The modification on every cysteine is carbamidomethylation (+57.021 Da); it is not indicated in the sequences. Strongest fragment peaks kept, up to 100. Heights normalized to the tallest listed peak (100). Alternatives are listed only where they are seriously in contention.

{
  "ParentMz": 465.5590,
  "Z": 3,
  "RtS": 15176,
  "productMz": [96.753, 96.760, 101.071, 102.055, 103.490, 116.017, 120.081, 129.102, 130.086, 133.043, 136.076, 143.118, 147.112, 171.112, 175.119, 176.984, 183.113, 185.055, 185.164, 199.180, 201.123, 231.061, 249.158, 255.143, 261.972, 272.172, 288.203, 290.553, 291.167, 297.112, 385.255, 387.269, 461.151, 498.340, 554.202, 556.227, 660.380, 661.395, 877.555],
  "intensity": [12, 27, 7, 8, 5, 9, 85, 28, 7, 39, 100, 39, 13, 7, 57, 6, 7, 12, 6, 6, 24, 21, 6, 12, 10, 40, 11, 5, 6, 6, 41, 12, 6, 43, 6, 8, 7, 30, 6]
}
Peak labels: y1 at 175.119; y2 at 272.172; y3 at 385.255; y4 at 498.340; b2 at 231.061; b4 at 461.151; y2-NH3 at 255.143; b5-H2O at 556.227; imm(E) at 102.055; imm(C(cam)) at 133.043; imm(Y) at 136.076
Rank 1: DDETLCYIIPR
Match probability: 0.99
Next best: -
Mods: only the fixed ones
Elemental formula: C60H95N15O21S
Matched intensity: 48%
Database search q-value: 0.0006
Protein: FAD dependent oxidoreductase domain-containing protein (TRIADDRAFT_64116, B3S2T6)
Residues: 248-258
Measured neutral mass: 1393.655 Da
Order not shown by the fragments: E3-T4, L5-Y7

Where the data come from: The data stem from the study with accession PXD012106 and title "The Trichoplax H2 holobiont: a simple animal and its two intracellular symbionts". Organism: Trichoplax sp. H2. The sample: material: whole animals. The protease here was trypsin. Spectra were acquired by HCD fragmentation; the instrument was Q Exactive.